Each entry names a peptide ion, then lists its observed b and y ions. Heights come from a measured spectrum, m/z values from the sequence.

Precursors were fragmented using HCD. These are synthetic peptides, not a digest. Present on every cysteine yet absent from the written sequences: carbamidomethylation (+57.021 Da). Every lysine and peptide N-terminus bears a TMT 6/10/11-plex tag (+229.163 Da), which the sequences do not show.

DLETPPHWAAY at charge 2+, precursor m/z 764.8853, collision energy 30
182.081: 2.0 <y1>
253.118: 3.0 <y2>
324.155: 2.0 <y3>
345.197: 5.0 <b1>
458.281: 2.0 <b2>
510.272: 100.0 <b7++>
587.324: 11.0 <b3>
603.311: 53.0 <b8++>
638.830: 82.0 <b9++>
647.294: 2.0 <y5>
674.348: 49.0 <b10++>
688.371: 34.0 <b4>
744.346: 1.0 <y6>
785.424: 2.0 <b5>
841.399: 7.0 <y7>
882.477: 2.0 <b6>
942.447: 1.0 <y8>
1019.536: 14.0 <b7>

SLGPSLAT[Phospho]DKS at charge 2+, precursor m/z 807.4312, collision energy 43
317.202: 100.0 <b1>
430.286: 47.0 <b2>
463.308: 85.0 <y2>
487.308: 44.0 <b3>
578.335: 16.0 <y3>
671.393: 35.0 <b5>
784.477: 16.0 <b6>
855.514: 9.0 <b7>

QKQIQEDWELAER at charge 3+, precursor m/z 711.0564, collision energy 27
175.119: 31.0 <y1>
304.162: 3.0 <y2>
358.247: 10.0 <b2++>
375.199: 4.0 <y3>
422.276: 26.0 <b3++>
478.818: 33.0 <b4++>
488.283: 16.0 <y4>
542.848: 26.0 <b5++>
607.369: 20.0 <b6++>
617.325: 3.0 <y5>
664.882: 100.0 <b7++>
757.922: 14.0 <b8++>
803.405: 35.0 <y6>
822.443: 39.0 <b9++>
878.985: 14.0 <b10++>
887.470: 8.0 <y12++>
914.504: 11.0 <b11++>
918.432: 9.0 <y7>
979.025: 16.0 <b12++>
1175.533: 6.0 <y9>
1288.617: 2.0 <y10>

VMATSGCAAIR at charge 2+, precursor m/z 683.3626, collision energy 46
175.119: 100.0 <y1>
288.203: 19.0 <y2>
329.239: 48.0 <b1>
359.240: 6.0 <y3>
430.277: 8.0 <y4>
460.279: 32.0 <b2>
531.316: 30.0 <b3>
632.364: 25.0 <b4>
647.329: 6.0 <y6>
719.396: 11.0 <b5>
734.361: 7.0 <y7>
776.417: 18.0 <b6>
835.409: 4.0 <y8>
906.446: 7.0 <y9>
936.448: 11.0 <b7>
1007.485: 5.0 <b8>
1037.487: 8.0 <y10>
1078.522: 2.0 <b9>

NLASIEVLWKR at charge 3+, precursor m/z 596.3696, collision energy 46
175.119: 100.0 <y1>
344.213: 66.0 <b1>
457.297: 47.0 <b2>
465.808: 18.0 <y5++>
528.334: 47.0 <b3>
615.366: 81.0 <b4>
665.906: 5.0 <y9++>
718.456: 7.0 <y3>
728.450: 30.0 <b5>
831.540: 13.0 <y4>
857.493: 62.0 <b6>
930.609: 15.0 <y5>
956.561: 17.0 <b7>
1059.651: 13.0 <y6>
1069.646: 8.0 <b8>
1172.735: 6.0 <y7>
1259.767: 12.0 <y8>
1330.804: 10.0 <y9>

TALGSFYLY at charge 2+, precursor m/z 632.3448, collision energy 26
182.081: 8.0 <y1>
295.165: 15.0 <y2>
458.229: 1.0 <y3>
515.339: 3.0 <b3>
572.361: 1.0 <b4>
659.393: 15.0 <b5>
806.461: 86.0 <b6>
969.524: 100.0 <b7>
1082.608: 13.0 <b8>

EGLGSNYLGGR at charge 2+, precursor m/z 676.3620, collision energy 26
175.119: 81.1 <y1>
232.140: 8.4 <y2>
289.162: 17.9 <y3>
359.213: 100.0 <b1>
402.246: 16.8 <y4>
416.234: 29.5 <b2>
529.318: 52.6 <b3>
565.309: 14.7 <y5>
586.340: 24.2 <b4>
673.372: 29.5 <b5>
679.352: 15.8 <y6>

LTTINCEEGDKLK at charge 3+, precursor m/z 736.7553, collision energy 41
343.254: 88.0 <b1>
376.276: 100.0 <y1>
423.812: 71.0 <y3++>
444.302: 63.0 <b2>
481.326: 3.0 <y4++>
489.360: 40.0 <y2>
509.837: 21.0 <y5++>
545.350: 84.0 <b3>
574.358: 9.0 <y6++>
638.879: 5.0 <y7++>
658.434: 35.0 <b4>
718.895: 6.0 <y8++>
772.477: 30.0 <b5>
775.916: 11.0 <y9++>
832.458: 4.0 <y10++>
846.618: 18.0 <y3>
882.982: 3.0 <y11++>
932.507: 7.0 <b6>
933.506: 9.0 <y12++>
961.645: 4.0 <y4>
1018.666: 11.0 <y5>
1061.550: 8.0 <b7>
1190.592: 6.0 <b8>
1247.614: 3.0 <b9>
1276.751: 5.0 <y7>
1362.641: 13.0 <b10>
1436.782: 3.0 <y8>
1550.825: 5.0 <y9>

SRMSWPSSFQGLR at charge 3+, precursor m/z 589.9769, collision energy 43
175.119: 100.0 <y1>
237.155: 19.0 <b2++>
288.203: 6.0 <y2>
302.676: 4.0 <b3++>
317.202: 11.0 <b1>
345.224: 9.0 <y3>
346.192: 21.0 <b4++>
439.231: 14.0 <b5++>
446.238: 6.0 <y8++>
473.283: 11.0 <y4>
487.758: 5.0 <b6++>
531.274: 15.0 <b7++>
574.790: 33.0 <b8++>
604.344: 5.0 <b3>
620.352: 17.0 <y5>
648.324: 10.0 <b9++>
691.376: 14.0 <b4>
707.383: 30.0 <y6>
712.353: 12.0 <b10++>
740.864: 6.0 <b11++>
794.416: 48.0 <y7>
797.406: 5.0 <b12++>
877.455: 6.0 <b5>
891.468: 71.0 <y8>
1077.548: 8.0 <y9>

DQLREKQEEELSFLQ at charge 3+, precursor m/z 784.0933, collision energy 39
147.076: 100.0 <y1>
260.160: 27.0 <y2>
345.197: 26.0 <b1>
371.724: 2.0 <b4++>
436.245: 1.0 <b5++>
473.256: 8.0 <b2>
586.340: 4.0 <b3>
614.874: 2.0 <b6++>
678.904: 2.0 <b7++>
742.441: 2.0 <b4>
743.425: 8.0 <b8++>
807.946: 11.0 <b9++>
871.484: 3.0 <b5>
872.468: 28.0 <b10++>
929.010: 7.0 <b11++>
972.526: 8.0 <b12++>
1046.060: 1.0 <b13++>

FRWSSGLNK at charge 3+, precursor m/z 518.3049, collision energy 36
267.173: 19.0 <b2++>
302.205: 4.8 <y3++>
376.276: 73.8 <y1>
447.245: 7.1 <b5++>
475.756: 38.1 <b6++>
490.319: 100.0 <y2>
532.298: 11.9 <b7++>
533.340: 4.8 <b2>
588.838: 9.5 <y8++>
589.319: 19.0 <b8++>
603.403: 21.4 <y3>
660.424: 33.3 <y4>
747.456: 26.2 <y5>
834.488: 16.7 <y6>
950.505: 11.9 <b6>
1020.568: 16.7 <y7>
1063.589: 4.8 <b7>
1177.632: 11.9 <b8>

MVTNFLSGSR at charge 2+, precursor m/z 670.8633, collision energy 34
175.119: 63.0 <y1>
262.151: 5.0 <y2>
319.172: 11.0 <y3>
361.211: 100.0 <b1>
406.204: 17.0 <y4>
460.279: 48.0 <b2>
519.289: 12.0 <y5>
561.327: 17.0 <b3>
666.357: 11.0 <y6>
675.370: 47.0 <b4>
780.400: 11.0 <y7>
822.438: 43.0 <b5>
881.448: 32.0 <y8>
935.522: 23.0 <b6>
980.516: 38.0 <y9>
1022.554: 13.0 <b7>
1079.576: 5.0 <b8>
1166.608: 12.0 <b9>

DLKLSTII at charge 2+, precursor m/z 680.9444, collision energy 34
245.186: 4.0 <y2>
345.197: 18.0 <b1>
458.281: 5.0 <b2>
464.815: 21.0 <b4++>
508.331: 40.0 <b5++>
558.855: 100.0 <b6++>
615.397: 72.0 <b7++>
815.539: 3.0 <b3>
903.608: 5.0 <y6>
928.623: 2.0 <b4>
1015.655: 2.0 <b5>
1016.692: 9.0 <y7>
1116.703: 2.0 <b6>

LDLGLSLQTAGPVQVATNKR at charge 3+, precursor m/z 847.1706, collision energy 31
458.281: 50.0 <b2>
828.503: 50.0 <b6>
1041.615: 100.0 <y18++>
1241.730: 50.0 <b10>
1298.752: 100.0 <b11>